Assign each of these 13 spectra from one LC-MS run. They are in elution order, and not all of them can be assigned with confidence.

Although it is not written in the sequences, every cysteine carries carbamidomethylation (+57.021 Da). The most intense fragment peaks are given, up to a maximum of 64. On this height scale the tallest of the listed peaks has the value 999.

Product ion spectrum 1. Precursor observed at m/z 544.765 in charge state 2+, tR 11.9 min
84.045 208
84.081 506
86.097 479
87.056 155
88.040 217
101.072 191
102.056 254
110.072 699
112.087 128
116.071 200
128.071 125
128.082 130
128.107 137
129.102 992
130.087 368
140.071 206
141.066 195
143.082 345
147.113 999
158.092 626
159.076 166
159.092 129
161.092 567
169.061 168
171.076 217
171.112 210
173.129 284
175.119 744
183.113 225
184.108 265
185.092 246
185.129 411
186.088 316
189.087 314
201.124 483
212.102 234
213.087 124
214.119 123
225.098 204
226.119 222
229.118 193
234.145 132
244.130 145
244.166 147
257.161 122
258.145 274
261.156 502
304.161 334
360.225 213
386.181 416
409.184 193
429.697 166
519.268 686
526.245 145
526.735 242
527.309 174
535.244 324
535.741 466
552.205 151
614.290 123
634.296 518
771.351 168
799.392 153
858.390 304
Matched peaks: 147.113 [y1 +K], 799.392 [y7], 189.087 [b2 +TS], 129.102 [y1-H2O], 130.087 [y1-NH3], 258.145 [y2-H2O], 171.076 [b2-H2O], 161.092 [a2], 84.045 [immonium E-H2O], 84.081 [immonium K-NH3], 86.097 [immonium L/I], 102.056 [immonium E], 110.072 [immonium H]
Suggested sequence: TSTGIEH[+15.9949]AEK (35%)

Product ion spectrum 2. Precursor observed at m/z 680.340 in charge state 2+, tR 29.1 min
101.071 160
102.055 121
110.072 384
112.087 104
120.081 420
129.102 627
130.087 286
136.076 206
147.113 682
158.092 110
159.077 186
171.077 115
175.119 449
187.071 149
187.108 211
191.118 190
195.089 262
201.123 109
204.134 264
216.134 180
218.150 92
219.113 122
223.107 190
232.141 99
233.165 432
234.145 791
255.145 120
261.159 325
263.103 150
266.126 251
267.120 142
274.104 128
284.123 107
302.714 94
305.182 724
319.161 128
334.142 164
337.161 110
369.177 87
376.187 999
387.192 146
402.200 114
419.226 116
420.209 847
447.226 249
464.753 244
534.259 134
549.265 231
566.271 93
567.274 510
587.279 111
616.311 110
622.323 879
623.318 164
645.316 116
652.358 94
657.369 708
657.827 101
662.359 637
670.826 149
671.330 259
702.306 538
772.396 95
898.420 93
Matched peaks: 175.119 [y1 +R], 232.141 [y2 +G], 657.369 [y6], 772.396 [y7 +D], 464.753 [y8²⁺ +R], 622.323 [y11²⁺ +SVE], 587.279 [b5], 702.306 [b6 +D], 898.420 [b8 +PV], 158.092 [y1-NH3], 284.123 [b3-H2O], 670.826 [prec-H2O²⁺], 671.330 [prec-NH3²⁺], 101.071 [immonium Q], 102.055 [immonium E], 112.087 [immonium R-NH3]
Suggested sequence: DSVERDPVTQGR picked at isotope +1 (99%)
Molecular formula: C54H91N19O22 | From protein: Myosin motor domain-containing protein (hum-4, Q20456) | Residues: 1737-1748 | Order not fixed by the main ion series: S2-E4, P7-V8, T9-Q10

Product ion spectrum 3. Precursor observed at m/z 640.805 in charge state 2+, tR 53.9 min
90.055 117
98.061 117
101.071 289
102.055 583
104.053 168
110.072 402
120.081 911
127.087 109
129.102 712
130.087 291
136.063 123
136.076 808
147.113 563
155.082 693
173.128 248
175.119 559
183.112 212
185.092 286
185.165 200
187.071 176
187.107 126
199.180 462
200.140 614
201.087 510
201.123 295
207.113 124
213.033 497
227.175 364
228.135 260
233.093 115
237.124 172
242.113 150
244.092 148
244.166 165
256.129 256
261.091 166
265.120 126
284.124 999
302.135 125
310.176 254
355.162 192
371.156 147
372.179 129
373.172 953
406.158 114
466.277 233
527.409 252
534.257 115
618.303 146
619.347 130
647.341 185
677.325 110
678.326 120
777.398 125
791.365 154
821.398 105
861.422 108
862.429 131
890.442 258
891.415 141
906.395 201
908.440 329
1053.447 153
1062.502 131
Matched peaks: 90.055 [y1 +A], 373.172 [y4 +PGE], 534.257 [b4], 647.341 [b5 +I], 821.398 [b7 +SS], 908.440 [b8 +S], 1062.502 [b10 +PG], 201.087 [y2-H2O], 355.162 [y4-H2O], 890.442 [b8-H2O], 891.415 [b8-NH3], 619.347 [a5], 242.113 [int(SPG)], 284.124 [int(PGE)], 371.156 [int(SPGE)], 372.179 [int(EEI)], 102.055 [immonium E], 120.081 [immonium F]
Suggested sequence: KFEEISSSPGEA (99%)
Molecular formula: C55H85N13O22 | From protein: Aminopeptidase-like protein AC3.5 (AC3.5, Q17405) | Residues: 837-848 | Order not fixed by the main ion series: K1-E4, P9-G10

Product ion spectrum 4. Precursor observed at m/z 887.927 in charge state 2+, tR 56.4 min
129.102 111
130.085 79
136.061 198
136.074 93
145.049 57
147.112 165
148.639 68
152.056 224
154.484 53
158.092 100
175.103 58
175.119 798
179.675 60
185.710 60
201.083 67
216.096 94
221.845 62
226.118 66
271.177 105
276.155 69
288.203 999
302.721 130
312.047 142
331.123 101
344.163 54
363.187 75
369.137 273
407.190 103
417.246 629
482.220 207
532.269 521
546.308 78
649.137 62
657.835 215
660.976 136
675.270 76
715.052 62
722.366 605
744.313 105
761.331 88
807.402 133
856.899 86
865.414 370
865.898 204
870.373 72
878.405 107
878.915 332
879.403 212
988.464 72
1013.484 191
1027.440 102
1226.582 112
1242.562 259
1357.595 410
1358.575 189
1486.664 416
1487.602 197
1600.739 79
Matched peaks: 175.119 [y1 +R], 288.203 [y2 +I], 417.246 [y3 +E], 532.269 [y4 +D], 761.331 [y6 +ND], 657.835 [y11²⁺], 722.366 [y12²⁺ +E], 216.096 [b2 +TN], 331.123 [b3 +D], 744.313 [b7], 1013.484 [b9 +IR], 1242.562 [b11 +ND], 1357.595 [b12 +D], 1486.664 [b13 +E], 158.092 [y1-NH3], 271.177 [y2-NH3], 1226.582 [y10-NH3], 878.405 [prec-H2O²⁺], 878.915 [prec-NH3²⁺]
Suggested sequence: TNDEANVIRNDDEIR picked at isotope +1 (99%)
Molecular formula: C70H116N24O30 | From protein: DNA-directed RNA polymerase II subunit RPB7 (rpb-7, Q9N3C9) | Residues: 153-167 | Order not fixed by the main ion series: T1-N2, A5-V7, I8-R9, N10-D11

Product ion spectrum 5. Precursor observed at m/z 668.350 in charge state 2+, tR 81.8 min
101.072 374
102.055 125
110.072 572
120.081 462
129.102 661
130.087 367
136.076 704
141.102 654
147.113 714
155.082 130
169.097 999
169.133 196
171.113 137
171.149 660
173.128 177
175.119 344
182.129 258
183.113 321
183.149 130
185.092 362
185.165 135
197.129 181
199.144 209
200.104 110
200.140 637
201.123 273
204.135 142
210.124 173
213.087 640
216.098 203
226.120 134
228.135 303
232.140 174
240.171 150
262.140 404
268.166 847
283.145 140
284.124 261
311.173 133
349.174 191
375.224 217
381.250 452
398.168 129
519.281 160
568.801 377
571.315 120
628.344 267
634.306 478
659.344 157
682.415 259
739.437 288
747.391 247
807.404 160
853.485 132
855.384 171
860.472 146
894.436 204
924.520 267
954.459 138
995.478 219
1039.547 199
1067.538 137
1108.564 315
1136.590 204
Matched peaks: nothing assigned
Suggested sequence: unknown

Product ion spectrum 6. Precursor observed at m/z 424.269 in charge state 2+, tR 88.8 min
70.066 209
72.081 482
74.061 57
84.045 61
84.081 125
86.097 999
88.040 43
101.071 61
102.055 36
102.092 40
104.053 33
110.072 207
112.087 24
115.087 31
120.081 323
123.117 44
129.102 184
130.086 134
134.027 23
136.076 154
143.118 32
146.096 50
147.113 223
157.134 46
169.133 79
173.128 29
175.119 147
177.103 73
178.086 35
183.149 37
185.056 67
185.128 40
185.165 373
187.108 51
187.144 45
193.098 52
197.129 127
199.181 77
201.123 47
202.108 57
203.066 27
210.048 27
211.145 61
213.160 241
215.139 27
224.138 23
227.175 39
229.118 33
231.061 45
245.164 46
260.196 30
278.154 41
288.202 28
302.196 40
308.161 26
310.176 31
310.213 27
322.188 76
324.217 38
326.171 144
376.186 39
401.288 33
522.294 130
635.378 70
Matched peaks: nothing assigned
Suggested sequence: unknown

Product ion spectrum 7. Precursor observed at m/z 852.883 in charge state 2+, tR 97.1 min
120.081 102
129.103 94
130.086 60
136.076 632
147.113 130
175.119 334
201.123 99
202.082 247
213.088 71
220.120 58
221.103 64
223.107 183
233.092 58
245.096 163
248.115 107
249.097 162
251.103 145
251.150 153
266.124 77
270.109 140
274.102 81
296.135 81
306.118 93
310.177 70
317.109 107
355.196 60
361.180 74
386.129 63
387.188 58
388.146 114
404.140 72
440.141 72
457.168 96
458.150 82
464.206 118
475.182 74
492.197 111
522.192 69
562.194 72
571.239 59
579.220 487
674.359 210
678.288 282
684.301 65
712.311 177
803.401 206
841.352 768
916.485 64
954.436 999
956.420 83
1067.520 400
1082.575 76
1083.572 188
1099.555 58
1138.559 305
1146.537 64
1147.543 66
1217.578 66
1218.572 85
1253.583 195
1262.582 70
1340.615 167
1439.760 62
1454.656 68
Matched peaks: nothing assigned
Suggested sequence: none found

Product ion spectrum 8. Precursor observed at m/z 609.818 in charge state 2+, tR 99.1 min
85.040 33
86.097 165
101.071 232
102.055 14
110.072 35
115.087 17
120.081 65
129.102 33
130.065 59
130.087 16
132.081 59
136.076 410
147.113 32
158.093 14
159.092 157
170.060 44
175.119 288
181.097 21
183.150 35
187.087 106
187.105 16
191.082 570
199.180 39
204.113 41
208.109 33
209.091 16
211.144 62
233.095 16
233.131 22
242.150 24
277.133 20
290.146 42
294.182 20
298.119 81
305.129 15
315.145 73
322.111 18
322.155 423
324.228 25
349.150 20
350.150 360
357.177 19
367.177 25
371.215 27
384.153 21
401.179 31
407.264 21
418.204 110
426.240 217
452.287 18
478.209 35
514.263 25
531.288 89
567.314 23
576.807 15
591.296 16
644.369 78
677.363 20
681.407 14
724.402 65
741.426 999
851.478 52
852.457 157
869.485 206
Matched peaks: 175.119 [y1 +R], 290.146 [y2 +D], 418.204 [y3 +Q], 531.288 [y4 +I], 644.369 [y5 +L], 741.426 [y6 +P], 371.215 [y6²⁺], 869.485 [y7 +Q], 350.150 [b2 +YW], 478.209 [b3 +Q], 158.093 [y1-NH3], 401.179 [y3-NH3], 514.263 [y4-NH3], 724.402 [y6-NH3], 851.478 [y7-H2O], 852.457 [y7-NH3], 426.240 [y7-H2O²⁺], 322.155 [a2], 183.150 [int(PL-CO)], 211.144 [int(PL)], 242.150 [int(IQ)], 315.145 [int(WQ)], 324.228 [int(PLI)], 357.177 [int(IQD)], 452.287 [int(QPLI)], 567.314 [int(PLIQD)], 86.097 [immonium L/I], 101.071 [immonium Q], 136.076 [immonium Y], 159.092 [immonium W]
Suggested sequence: YWQPLIQDR (99%)
Molecular formula: C57H83N15O15 | From protein: PERMeable eggshell (perm-4, O44144) | Residues: 61-69 | Order not fixed by the main ion series: Y1-W2

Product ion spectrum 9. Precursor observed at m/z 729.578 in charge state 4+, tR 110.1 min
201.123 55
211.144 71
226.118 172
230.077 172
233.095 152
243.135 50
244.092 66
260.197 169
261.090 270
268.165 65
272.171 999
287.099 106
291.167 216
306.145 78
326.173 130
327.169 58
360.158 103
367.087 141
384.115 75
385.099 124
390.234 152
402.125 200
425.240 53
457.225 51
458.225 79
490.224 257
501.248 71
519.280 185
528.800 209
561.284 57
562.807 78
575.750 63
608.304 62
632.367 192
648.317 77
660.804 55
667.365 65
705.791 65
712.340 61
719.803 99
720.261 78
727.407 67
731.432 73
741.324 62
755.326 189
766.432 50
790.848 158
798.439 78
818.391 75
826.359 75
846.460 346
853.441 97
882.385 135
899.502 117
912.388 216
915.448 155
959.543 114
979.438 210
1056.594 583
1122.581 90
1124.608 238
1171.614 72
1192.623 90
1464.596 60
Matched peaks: nothing assigned
Suggested sequence: unknown

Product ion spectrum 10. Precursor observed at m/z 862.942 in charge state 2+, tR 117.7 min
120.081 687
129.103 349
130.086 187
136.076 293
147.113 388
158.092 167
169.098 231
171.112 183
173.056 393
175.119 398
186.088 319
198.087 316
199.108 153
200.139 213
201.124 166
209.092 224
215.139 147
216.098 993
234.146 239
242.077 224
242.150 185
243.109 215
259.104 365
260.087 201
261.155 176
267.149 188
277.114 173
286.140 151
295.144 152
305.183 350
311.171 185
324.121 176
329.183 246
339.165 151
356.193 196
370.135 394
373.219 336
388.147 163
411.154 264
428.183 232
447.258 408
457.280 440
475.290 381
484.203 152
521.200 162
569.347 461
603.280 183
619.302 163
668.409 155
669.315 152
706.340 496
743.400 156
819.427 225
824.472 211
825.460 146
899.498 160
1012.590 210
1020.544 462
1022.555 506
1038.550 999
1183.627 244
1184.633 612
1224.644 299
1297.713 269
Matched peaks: 147.113 [y1 +K], 234.146 [y2 +S], 305.183 [y3 +A], 475.290 [y5 +GI], 1038.550 [y10], 1224.644 [y12 +SV], 173.056 [b2 +GD], 260.087 [b3 +S], 388.147 [b4 +Q], 129.103 [y1-H2O], 130.086 [y1-NH3], 457.280 [y5-H2O], 1020.544 [y10-H2O], 242.077 [b3-H2O], 370.135 [b4-H2O], 484.203 [b5-NH3], 669.315 [b7-H2O], 242.150 [int(GIA)], 311.171 [int(SQL-H2O)], 329.183 [int(SQL)], 120.081 [immonium F]
Suggested sequence: GDSQLSVP[+15.9949]TTTFGIASK (70%)

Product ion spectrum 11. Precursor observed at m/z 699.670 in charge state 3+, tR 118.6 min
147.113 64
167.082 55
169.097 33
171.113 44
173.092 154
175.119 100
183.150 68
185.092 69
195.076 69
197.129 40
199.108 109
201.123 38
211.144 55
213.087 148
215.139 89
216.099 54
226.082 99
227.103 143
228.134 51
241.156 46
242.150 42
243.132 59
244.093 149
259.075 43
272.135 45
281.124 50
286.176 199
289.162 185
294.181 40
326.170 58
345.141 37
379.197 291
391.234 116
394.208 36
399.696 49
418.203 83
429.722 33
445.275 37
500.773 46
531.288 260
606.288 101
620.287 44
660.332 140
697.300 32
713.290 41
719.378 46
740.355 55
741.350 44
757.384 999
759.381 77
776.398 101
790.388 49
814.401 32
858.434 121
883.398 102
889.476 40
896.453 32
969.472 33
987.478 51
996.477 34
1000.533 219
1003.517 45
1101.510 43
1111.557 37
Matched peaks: 175.119 [y1 +R], 289.162 [y2 +N], 418.203 [y3 +E], 531.288 [y4 +I], 660.332 [y5 +E], 757.384 [y6 +P], 379.197 [y6²⁺], 858.434 [y7 +T], 429.722 [y7²⁺], 987.478 [y8 +E], 1101.510 [y9 +N], 211.144 [b2 +IP], 326.170 [b3 +D], 713.290 [b6 +P[+15.9949]CN], 883.398 [b8 +IG], 996.477 [b9 +L], 272.135 [y2-NH3], 740.355 [y6-NH3], 969.472 [y8-H2O], 183.150 [a2], 171.113 [int(IG)], 185.092 [int(PD-CO)], 199.108 [int(TP)], 213.087 [int(PD)], 215.139 [int(EI-CO)], 216.099 [int(NE-CO)], 226.082 [int(NE-H2O)], 227.103 [int(PE)], 228.134 [int(NI)], 243.132 [int(EI)], 244.093 [int(NE)], 345.141 [int(NET)]
Suggested sequence: IPDP[+15.9949]CNIGLNETPEIENR (70%)

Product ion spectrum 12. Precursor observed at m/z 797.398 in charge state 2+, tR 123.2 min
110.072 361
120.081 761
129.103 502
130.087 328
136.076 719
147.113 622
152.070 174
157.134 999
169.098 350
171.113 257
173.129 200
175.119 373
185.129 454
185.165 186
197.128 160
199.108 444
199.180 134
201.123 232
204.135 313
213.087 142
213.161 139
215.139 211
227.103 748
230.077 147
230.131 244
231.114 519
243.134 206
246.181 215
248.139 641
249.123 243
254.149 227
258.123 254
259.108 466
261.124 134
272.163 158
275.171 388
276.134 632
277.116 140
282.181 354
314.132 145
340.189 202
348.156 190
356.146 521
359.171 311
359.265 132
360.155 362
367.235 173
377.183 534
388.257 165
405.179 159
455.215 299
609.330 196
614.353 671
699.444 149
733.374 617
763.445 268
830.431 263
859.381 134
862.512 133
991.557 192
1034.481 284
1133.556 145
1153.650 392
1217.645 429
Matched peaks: 147.113 [y1 +K], 1034.481 [y9], 1133.556 [y10 +V], 277.116 [b2 +YP[+15.9949]], 348.156 [b3 +A], 129.103 [y1-H2O], 130.087 [y1-NH3], 259.108 [b2-H2O], 249.123 [a2], 120.081 [immonium F], 136.076 [immonium Y]
Suggested sequence: YP[+15.9949]ALVGPVEQDFDK (35%)

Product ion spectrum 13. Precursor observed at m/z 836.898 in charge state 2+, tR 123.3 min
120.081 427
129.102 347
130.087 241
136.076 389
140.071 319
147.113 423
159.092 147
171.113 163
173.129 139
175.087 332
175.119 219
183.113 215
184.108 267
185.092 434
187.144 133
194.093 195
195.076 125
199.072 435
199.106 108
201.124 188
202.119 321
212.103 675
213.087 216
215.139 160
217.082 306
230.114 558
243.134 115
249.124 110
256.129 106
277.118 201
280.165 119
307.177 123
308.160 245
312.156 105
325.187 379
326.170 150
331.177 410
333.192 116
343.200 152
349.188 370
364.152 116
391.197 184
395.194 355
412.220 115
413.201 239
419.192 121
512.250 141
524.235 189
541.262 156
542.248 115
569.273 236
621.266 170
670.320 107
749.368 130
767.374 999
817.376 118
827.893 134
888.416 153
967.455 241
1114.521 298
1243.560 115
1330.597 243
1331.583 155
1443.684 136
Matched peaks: 147.113 [y1 +K], 349.188 [y2 +W[+15.9949]], 512.250 [y3 +Y], 569.273 [y4 +G], 670.320 [y5 +T], 767.374 [y6 +P], 967.455 [y8 +EA], 1114.521 [y9 +F], 1243.560 [y10 +E], 1330.597 [y11 +S], 1443.684 [y12 +L], 230.114 [b2 +QT], 343.200 [b3 +L], 129.102 [y1-H2O], 130.087 [y1-NH3], 331.177 [y2-H2O], 749.368 [y6-H2O], 212.103 [b2-H2O], 213.087 [b2-NH3], 325.187 [b3-H2O], 326.170 [b3-NH3], 412.220 [b4-H2O], 413.201 [b4-NH3], 541.262 [b5-H2O], 542.248 [b5-NH3], 817.376 [b7-H2O], 888.416 [b8-H2O], 202.119 [a2], 827.893 [prec-H2O²⁺], 171.113 [int(PT-CO)], 173.129 [int(LS-CO)], 183.113 [int(LS-H2O)], 187.144 [int(TL-CO)], 199.072 [int(SE-H2O)], 199.106 [int(PT)], 201.124 [int(LS)], 215.139 [int(TL)], 217.082 [int(SE)], 249.124 [int(EF-CO)], 256.129 [int(PTG)], 277.118 [int(EF)], 364.152 [int(SEF)], 419.192 [int(PTGY)], 621.266 [int(PTGYW[+15.9949])], 120.081 [immonium F], 136.076 [immonium Y], 159.092 [immonium W]
Suggested sequence: QTLSEFEAPTGYW[+15.9949]K (75%)

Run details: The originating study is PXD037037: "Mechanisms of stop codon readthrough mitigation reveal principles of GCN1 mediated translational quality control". Species in the dataset: Caenorhabditis elegans and Homo sapiens. Peptides were produced with trypsin as the protease. Instrument: Q Exactive HF, HCD.